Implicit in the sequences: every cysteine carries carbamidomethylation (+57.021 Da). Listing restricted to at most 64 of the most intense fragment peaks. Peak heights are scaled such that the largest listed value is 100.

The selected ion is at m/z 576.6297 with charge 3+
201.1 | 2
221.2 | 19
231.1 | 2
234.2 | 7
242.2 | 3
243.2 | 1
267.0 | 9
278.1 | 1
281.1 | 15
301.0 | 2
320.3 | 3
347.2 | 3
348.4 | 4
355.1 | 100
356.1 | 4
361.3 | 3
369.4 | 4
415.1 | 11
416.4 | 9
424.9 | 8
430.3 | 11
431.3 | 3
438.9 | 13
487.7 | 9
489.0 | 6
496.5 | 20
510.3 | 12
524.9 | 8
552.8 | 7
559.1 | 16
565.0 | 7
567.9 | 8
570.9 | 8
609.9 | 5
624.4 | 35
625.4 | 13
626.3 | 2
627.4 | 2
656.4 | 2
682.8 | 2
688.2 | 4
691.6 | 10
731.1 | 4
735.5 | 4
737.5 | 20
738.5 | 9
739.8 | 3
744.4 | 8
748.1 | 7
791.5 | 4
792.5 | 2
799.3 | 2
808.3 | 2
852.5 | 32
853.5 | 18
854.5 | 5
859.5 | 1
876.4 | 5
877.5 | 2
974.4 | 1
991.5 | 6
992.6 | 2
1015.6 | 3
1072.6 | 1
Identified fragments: 234.2: y(2) +SK | 347.2: y(3) +I | 510.3: y(4) +Y | 624.4: y(5) +N | 737.5: y(6) +I | 852.5: y(7) +D | 1015.6: y(8) +Y | 1072.6: y(9) +G | 242.2: b(2) +LK | 656.4: b(5) +HYN | 876.4: b(7) +GY | 438.9: b(7)++ | 991.5: b(8) +D | 496.5: b(8)++ | 552.8: b(9)++ +I | 609.9: b(10)++ +N | 691.6: b(11)++ +Y | 748.1: b(12)++ +I | 791.5: b(13)++ +S | 361.3: b(3)-H2O | 570.9: p-H2O+++ | 625.4: y(5) iso1 | 738.5: y(6) iso1 | 853.5: y(7) iso1 | 877.5: b(7) iso1 | 992.6: b(8) iso1
Suggested sequence: LKHYNGYDINYISK - 99%
Elemental formula: C80H118N20O23
Matched intensity: 45%
Bonds covered: 10 of 13
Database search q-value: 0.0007
From protein: SWI/SNF chromatin-remodeling complex subunit SWI1 (SWI1, P09547)
Taxon: Saccharomyces cerevisiae

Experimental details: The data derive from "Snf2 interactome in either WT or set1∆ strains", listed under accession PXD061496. organism=Saccharomyces cerevisiae. The proteins were cleaved with trypsin. Which instrument? Orbitrap Fusion. Expect fragment mass errors of up to 0.5 m/z.